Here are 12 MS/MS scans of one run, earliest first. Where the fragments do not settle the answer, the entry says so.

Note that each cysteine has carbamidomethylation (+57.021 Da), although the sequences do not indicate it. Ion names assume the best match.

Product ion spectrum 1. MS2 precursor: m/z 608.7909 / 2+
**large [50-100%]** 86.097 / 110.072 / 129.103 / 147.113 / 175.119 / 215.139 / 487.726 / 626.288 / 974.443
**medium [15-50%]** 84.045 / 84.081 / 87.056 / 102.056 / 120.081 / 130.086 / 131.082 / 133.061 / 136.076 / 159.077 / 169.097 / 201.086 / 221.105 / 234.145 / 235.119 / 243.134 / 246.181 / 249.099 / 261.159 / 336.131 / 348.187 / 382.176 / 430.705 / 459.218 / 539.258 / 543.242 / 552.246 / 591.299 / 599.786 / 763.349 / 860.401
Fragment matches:
175.119	y1+
539.258	y4+
626.288	y5+
763.349	y6+
382.176	y6++
860.401	y7+
430.705	y7++
459.218	y8++
974.443	y9+
487.726	y9++
552.246	y10++
243.134	b2+
543.242	y10-H2O++
215.139	a2+
599.786	parent-H2O++
235.119	internal PH
84.045	immonium E-H2O
86.097	immonium L/I
87.056	immonium N
102.056	immonium E
110.072	immonium H
136.076	immonium Y
Candidate: LEGGPHSYNSR
Match confidence: 0.99
Formula: C51H77N17O18
From protein: Disks large homolog 1 (dlg-1, G5ECY0)
Observed mass: 1215.567 Da
Order not shown by the fragments: Y8-S10

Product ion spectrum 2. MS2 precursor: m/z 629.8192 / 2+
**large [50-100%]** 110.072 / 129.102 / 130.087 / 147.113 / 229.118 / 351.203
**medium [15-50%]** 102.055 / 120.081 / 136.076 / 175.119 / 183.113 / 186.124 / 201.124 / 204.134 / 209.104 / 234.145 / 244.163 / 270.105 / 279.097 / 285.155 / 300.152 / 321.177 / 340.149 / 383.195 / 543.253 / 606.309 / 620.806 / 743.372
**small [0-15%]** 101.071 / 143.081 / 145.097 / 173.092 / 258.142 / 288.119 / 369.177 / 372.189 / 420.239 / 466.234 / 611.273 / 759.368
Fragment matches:
147.113	y1+
234.145	y2+
321.177	y3+
420.239	y4+
606.309	y6+
759.368	y7+
229.118	b2+
300.152	b3+
129.102	y1-H2O+
130.087	y1-NH3+
383.195	b4-H2O+
201.124	a2+
620.806	parent-H2O++
145.097	internal AT-CO
173.092	internal AT
288.119	internal DAT
102.055	immonium E
110.072	immonium H
Candidate: LDATVH[Oxidation]GEVSSK
Match confidence: 0.60
Observed mass: 1257.624 Da

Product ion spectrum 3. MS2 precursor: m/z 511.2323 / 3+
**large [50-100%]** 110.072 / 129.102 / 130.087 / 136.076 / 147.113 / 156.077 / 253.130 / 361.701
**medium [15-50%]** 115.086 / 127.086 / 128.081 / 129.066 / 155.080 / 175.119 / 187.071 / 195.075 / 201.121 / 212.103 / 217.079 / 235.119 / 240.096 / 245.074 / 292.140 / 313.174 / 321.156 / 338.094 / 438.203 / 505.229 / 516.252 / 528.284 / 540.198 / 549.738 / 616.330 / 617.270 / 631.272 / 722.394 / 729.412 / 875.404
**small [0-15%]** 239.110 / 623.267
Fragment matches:
156.077	y1+
253.130	y2+
875.404	y7+
438.203	y7++
516.252	y9++
235.119	y2-H2O+
239.110	b2-H2O+
240.096	b2-NH3+
540.198	b5-H2O+
549.738	b10-H2O++
631.272	b11-H2O++
505.229	parent-H2O+++
110.072	immonium H
136.076	immonium Y
Candidate: QQDEGVSDRTYPH
Match confidence: 0.85
Formula: C63H94N20O25
From protein: Large ribosomal subunit protein eL27 (rpl-27, P91914)
Observed mass: 1530.675 Da
Order not shown by the fragments: Q1-E4, G5-V6, S7-Y11

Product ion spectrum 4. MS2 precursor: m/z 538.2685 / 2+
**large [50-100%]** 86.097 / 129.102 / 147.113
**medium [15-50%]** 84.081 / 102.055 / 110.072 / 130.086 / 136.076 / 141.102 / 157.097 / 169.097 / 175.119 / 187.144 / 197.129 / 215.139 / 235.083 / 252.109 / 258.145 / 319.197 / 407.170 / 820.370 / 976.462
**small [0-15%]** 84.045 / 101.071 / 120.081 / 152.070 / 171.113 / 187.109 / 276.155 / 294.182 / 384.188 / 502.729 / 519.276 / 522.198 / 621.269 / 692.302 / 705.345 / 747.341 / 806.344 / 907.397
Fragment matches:
147.113	y1+
319.197	y3+
519.276	y5+
705.345	y7+
820.370	y8+
976.462	y10+
157.097	b2+
130.086	y1-NH3+
129.102	a2+
84.045	immonium E-H2O
84.081	immonium K-NH3
102.055	immonium E
Candidate: VGVDADAETAK
Match confidence: 0.99
Formula: C44H74N12O19
From protein: Large ribosomal subunit protein P2 (rplp-2.2, Q9U1X9)
Observed mass: 1074.522 Da
Order not shown by the fragments: A5-D6, A7-E8, T9-A10

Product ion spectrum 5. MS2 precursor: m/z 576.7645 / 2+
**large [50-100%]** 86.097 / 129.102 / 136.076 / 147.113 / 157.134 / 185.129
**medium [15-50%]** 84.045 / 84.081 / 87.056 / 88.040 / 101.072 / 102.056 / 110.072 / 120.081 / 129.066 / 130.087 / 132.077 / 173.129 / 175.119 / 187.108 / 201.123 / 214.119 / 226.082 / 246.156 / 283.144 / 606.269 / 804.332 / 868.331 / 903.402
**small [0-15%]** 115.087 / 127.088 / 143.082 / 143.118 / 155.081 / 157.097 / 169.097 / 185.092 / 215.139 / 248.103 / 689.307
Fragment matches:
175.119	y1+
246.156	y2+
606.269	y5+
868.331	y7+
185.129	b2+
689.307	y6-CH4SO+
804.332	y7-CH4SO+
903.402	y8-CH4SO+
157.134	a2+
84.045	immonium E-H2O
86.097	immonium L/I
88.040	immonium D
102.056	immonium E
Candidate: ALVDM[Oxidation]CAEAR isolated at M+1
Match confidence: 0.99
Formula: C45H78N14O17S2
From protein: COP9/Signalosome and eIF3 complex-shared subunit 1 (cif-1, Q94261)
Observed mass: 1151.514 Da (M+1 peak)
Order not shown by the fragments: A1-L2, D4-M5, C6-E8

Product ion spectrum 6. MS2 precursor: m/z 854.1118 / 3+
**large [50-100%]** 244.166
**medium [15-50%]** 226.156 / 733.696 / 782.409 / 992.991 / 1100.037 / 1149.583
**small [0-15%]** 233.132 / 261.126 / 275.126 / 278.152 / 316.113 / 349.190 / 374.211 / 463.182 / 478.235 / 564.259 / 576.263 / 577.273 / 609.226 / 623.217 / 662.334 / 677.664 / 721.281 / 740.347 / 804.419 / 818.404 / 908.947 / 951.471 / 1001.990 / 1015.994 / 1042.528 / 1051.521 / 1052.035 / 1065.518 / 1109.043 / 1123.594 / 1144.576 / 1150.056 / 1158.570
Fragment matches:
244.166	y2+
782.409	y20+++
951.471	b16++
1015.994	b17++
1065.518	b18++
1109.043	b19++
1158.570	b20++
226.156	y2-H2O+
1100.037	b19-H2O++
1149.583	b20-H2O++
1150.056	b20-NH3++
275.126	internal HH
Candidate: VDTRPVINVETHHHHEEVSVPK isolated at M+1
Match confidence: 0.90
Formula: C111H175N35O35
From protein: Na(+)/H(+) exchange regulatory cofactor-like protein nrfl-1 (nrfl-1, G5EDM4)
Observed mass: 2559.314 Da (M+1 peak)
Order not shown by the fragments: V1-D2, T3-E16, P21-K22

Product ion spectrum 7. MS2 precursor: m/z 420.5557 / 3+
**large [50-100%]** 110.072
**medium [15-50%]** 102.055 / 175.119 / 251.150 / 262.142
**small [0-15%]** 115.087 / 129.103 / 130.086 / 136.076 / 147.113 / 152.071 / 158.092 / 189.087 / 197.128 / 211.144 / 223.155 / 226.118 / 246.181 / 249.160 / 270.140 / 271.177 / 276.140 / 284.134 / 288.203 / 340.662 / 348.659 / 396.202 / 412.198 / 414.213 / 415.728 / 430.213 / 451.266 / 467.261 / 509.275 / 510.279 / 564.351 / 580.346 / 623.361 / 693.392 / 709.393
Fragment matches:
175.119	y1+
288.203	y2+
451.266	y3+
564.351	y4+
693.392	y5+
251.150	b2+
414.213	b3+
284.134	b4++
348.659	b5++
158.092	y1-NH3+
271.177	y2-NH3+
396.202	b3-H2O+
223.155	a2+
102.055	immonium E
110.072	immonium H
136.076	immonium Y
Candidate: HLYH[Oxidation]ELYLR
Match confidence: 0.65
Observed mass: 1258.645 Da

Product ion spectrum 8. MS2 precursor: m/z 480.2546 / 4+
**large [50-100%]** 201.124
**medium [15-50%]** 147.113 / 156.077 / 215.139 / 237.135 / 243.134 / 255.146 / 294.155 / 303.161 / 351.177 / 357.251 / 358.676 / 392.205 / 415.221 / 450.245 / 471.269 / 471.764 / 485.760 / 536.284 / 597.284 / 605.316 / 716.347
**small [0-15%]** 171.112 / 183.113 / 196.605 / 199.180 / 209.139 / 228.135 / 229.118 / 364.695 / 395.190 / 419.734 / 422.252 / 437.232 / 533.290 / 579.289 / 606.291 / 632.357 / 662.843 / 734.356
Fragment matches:
156.077	y1+
255.146	y2+
392.205	y3+
196.605	y3++
605.316	y6+
303.161	y6++
734.356	y7+
579.289	b6+
716.347	b7+
358.676	b7++
415.221	b8++
471.764	b9++
536.284	b10++
237.135	y2-H2O+
171.112	a2+
294.155	internal HGV
351.177	internal GGVH
Candidate: TPSHGVHLIEIEGGVHVH
Match confidence: 0.99
Formula: C85H132N26O25
Observed mass: 1916.989 Da
Order not shown by the fragments: T1-V6, G13-V15

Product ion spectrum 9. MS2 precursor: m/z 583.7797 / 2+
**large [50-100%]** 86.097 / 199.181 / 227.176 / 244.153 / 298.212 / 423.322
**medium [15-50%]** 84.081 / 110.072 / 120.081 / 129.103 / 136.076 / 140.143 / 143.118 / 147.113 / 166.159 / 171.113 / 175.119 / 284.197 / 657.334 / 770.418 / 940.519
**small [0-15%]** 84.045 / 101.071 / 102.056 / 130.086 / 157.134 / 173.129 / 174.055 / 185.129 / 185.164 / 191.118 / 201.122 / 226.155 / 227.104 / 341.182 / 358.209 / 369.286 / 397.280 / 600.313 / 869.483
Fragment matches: no assignments
Candidate: no peptide assigned
Observed mass: 1165.545 Da

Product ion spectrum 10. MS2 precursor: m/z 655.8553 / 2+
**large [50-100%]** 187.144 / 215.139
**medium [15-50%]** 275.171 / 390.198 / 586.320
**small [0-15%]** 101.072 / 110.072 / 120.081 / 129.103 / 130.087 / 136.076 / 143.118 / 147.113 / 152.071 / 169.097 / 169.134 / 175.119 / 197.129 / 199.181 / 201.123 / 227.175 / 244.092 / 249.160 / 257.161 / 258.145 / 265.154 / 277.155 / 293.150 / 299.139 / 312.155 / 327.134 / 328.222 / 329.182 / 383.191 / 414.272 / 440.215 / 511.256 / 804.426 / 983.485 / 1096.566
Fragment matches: no assignments
Candidate: not identified
Observed mass: 1309.696 Da

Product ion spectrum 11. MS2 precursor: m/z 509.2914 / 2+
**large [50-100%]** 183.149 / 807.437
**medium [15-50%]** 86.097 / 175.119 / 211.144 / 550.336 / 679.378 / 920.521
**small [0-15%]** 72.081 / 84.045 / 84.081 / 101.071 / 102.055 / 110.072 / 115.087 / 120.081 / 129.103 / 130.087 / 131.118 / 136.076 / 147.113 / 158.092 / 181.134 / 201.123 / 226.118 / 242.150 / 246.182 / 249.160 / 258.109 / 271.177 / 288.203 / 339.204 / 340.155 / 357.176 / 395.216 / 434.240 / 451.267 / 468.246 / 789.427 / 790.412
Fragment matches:
175.119	y1+
288.203	y2+
451.267	y3+
550.336	y4+
679.378	y5+
807.437	y6+
920.521	y7+
211.144	b2+
339.204	b3+
468.246	b4+
158.092	y1-NH3+
271.177	y2-NH3+
434.240	y3-NH3+
789.427	y6-H2O+
790.412	y6-NH3+
395.216	y6-H2O++
183.149	a2+
242.150	internal LQ
258.109	internal QE
357.176	internal QEV
72.081	immonium V
84.045	immonium E-H2O
86.097	immonium L/I
101.071	immonium Q
102.055	immonium E
136.076	immonium Y
Candidate: PLQEVYIR
Match confidence: 0.99
Formula: C47H76N12O13
From protein: Small ribosomal subunit protein eS1 (rps-3A, P48154)
Observed mass: 1016.568 Da
Order not shown by the fragments: none

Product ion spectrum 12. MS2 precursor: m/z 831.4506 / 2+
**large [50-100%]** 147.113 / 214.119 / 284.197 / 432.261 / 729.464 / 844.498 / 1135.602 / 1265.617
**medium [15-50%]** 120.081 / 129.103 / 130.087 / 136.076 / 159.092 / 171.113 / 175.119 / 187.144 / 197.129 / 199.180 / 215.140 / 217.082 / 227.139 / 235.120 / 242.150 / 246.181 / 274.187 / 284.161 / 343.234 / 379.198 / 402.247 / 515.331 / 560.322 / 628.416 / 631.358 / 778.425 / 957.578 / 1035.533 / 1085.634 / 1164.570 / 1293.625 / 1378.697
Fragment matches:
147.113	y1+
246.181	y2+
432.261	y3+
560.322	y4+
631.358	y5+
778.425	y6+
1035.533	y8+
1164.570	y9+
1265.617	y10+
1378.697	y11+
171.113	b2+
284.197	b3+
129.103	y1-H2O+
130.087	y1-NH3+
120.081	immonium F
159.092	immonium W
Candidate: LGILTEEQFAQWVK
Match confidence: 0.99
Formula: C78H120N18O22
From protein: Probable fumarate hydratase, mitochondrial (fum-1, O17214)
Observed mass: 1660.887 Da
Order not shown by the fragments: L1-G2, E7-Q8

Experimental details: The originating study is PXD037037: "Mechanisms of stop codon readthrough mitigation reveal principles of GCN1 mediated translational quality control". Species listed for the study: Caenorhabditis elegans and Homo sapiens. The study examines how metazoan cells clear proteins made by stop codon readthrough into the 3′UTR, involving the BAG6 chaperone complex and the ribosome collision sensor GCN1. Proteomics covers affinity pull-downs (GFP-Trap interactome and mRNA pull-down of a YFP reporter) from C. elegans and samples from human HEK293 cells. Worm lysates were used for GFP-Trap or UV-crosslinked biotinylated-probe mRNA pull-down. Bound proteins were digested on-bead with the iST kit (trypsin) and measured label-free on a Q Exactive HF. Proteins were digested with trypsin. How were the spectra acquired? On Q Exactive HF, using HCD.